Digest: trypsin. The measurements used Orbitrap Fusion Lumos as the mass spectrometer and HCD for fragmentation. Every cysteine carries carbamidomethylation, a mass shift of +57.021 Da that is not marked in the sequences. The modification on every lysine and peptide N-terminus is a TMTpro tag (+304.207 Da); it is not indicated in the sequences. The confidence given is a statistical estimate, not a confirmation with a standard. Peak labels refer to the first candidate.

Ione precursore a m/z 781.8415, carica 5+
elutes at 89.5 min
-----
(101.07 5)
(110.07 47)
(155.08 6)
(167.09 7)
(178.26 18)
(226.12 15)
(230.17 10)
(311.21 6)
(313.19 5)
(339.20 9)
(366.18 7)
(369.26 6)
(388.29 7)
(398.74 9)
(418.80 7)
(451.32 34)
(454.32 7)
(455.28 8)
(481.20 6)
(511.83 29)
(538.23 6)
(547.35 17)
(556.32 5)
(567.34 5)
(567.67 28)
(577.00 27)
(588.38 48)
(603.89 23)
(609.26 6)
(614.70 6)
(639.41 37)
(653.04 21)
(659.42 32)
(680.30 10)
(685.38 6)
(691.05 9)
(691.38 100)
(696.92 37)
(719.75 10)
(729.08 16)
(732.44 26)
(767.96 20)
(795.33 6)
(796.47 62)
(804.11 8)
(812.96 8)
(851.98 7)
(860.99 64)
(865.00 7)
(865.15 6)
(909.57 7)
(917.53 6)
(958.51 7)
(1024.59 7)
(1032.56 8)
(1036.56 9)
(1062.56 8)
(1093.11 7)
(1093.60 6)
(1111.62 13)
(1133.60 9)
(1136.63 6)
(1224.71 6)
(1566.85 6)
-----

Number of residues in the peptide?
Number of residues: 30.

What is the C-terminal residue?
Lysine, i.e. K.

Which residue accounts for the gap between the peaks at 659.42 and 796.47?
That is a gap of 137.05, so it matches histidine (H) (residue mass 137.06).

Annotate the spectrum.
Imm-H at 110.07; int. PG at 155.08; int. PGA at 226.12; int. LPGA at 339.20; int. HLD at 366.18; b1++ at 369.26; y4++ at 398.74; b2++ at 418.80; y1 at 451.32; b3++ at 454.32; y5++ at 455.28; int. HLDD at 481.20; b4++ at 511.83; b5++ at 547.35; y7++ at 556.32; b12+++ at 577.00; y2 at 588.38; b6++ at 603.89; b13+++ at 614.70; b7++ at 639.41; b14+++ at 653.04; y3 at 659.42; b15+++ at 691.38; b8++ at 696.92; b16+++ at 729.08; b9++ at 732.44; b10++ at 767.96; y4 at 796.47; b19+++ at 804.11; y14-H2O++ at 851.98; y14++ at 860.99; b12++ at 865.00; y5 at 909.57; y15++ at 917.53; y6 at 1024.59; y17++ at 1032.56; b15++ at 1036.56; b16++ at 1093.11; y7-H2O at 1093.60; y7 at 1111.62; y8 at 1224.71

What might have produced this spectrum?
KVADALAS[+27.9949]AAGHLDDLPGALSALSDLHAHK
P(correct): 90%
Competing matches: n/a

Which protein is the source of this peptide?
Hemoglobin subunit alpha (Hba, P01942), residues 62 to 91.